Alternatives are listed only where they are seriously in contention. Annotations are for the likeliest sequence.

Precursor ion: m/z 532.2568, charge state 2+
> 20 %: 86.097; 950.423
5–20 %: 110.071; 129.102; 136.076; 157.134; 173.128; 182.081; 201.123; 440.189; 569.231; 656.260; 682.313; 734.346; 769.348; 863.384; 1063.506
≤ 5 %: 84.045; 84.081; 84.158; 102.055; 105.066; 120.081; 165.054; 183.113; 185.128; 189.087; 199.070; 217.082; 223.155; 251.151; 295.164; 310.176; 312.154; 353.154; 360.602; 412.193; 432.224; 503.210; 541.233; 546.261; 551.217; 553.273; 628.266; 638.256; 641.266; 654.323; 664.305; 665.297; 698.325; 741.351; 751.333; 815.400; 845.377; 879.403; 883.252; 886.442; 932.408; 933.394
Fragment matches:
E-H2O immonium 84.045
L/I immonium 86.097
E immonium 102.055
H immonium 110.071
Y immonium 136.076
a2 173.128
y1 182.081
b2-H2O 183.113
internal ST 189.087
internal SE-H2O 199.070
b2 201.123
internal SE 217.082
internal HI-CO 223.155
internal HI 251.151
y2 295.164
b3-H2O 312.154
internal TNH 353.154
y3 432.224
internal STNH 440.189
y4 546.261
y6 734.346
a7 741.351
b7-H2O 751.333
b7 769.348
y7-H2O 845.377
y7 863.384
y8-H2O 932.408
y8-NH3 933.394
y8 950.423
parent 1063.506
Plausible peptides: {"ISESTNHIY": "99%"}
Explained intensity: 73%
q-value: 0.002
Organism: Homo sapiens

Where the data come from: organism=Homo sapiens. Sample details: extract: MHC class I immunoprecipitated peptides. Digestion: none; peptides measured without protease treatment. Instrument | orbitrap.